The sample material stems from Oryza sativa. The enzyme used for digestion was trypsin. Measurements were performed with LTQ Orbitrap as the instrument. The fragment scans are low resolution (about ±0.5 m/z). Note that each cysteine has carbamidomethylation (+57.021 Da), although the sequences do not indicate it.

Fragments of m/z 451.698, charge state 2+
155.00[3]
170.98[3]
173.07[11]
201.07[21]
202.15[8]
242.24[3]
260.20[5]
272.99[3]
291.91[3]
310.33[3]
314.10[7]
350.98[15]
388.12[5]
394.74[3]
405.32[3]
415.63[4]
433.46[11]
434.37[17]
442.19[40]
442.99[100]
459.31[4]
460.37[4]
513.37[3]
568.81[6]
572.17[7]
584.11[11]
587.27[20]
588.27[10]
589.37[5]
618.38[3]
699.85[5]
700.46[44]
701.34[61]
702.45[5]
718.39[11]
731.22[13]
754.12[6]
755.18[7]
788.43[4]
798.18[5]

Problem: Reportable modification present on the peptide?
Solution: Negative.

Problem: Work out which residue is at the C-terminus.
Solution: K, lysine.

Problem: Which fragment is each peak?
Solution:
310.33: y2
314.10: b3-NH3
394.74: y6 2+
442.99: parent-H2O 2+
572.17: y4
701.34: y5
702.45: y5 iso1
788.43: y6

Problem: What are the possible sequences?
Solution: NSEDFYK [85%]

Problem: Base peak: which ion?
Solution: For m/z 442.99, the assignment is parent-H2O 2+: the whole peptide after loss of water.

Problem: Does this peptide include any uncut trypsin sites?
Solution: Zero missed sites.